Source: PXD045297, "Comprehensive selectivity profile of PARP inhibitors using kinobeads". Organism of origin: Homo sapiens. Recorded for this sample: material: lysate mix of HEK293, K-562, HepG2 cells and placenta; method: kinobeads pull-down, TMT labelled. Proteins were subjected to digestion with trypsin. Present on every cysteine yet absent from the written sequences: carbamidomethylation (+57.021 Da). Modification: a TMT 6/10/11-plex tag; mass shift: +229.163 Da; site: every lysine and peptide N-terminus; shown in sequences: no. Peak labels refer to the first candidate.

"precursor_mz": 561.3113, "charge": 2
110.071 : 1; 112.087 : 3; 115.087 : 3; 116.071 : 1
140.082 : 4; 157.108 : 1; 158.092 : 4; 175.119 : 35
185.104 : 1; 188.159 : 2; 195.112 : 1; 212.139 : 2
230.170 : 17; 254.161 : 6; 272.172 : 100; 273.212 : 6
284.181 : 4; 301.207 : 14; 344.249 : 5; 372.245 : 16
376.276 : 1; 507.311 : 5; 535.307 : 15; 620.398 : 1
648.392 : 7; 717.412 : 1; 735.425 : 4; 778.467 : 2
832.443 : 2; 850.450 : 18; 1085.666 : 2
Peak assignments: 175.119 y1 +R, 272.172 y2 +P, 301.207 b1 +A, 372.245 b2 +A, 535.307 b3 +Y, 648.392 b4 +L, 735.425 b5 +S, 850.450 b6 +D, 157.108 y1-H2O, 158.092 y1-NH3, 254.161 y2-H2O, 717.412 b5-H2O, 832.443 b6-H2O, 273.212 a1, 344.249 a2, 507.311 a3, 620.398 a4, 112.087 imm(R-NH3), 230.170 tag ion
Sequence: AAYLSDPR
Estimated confidence: 99%
Formula: C47[13C]4H81N12[15N]O15 | Calculated mass: 1120.6080 Da | Bond coverage: 7 of 7 | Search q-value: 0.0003 | Protein: DNA-dependent protein kinase catalytic subunit (PRKDC, P78527) | Protein's organism: Homo sapiens | Measured neutral mass: 1120.608 Da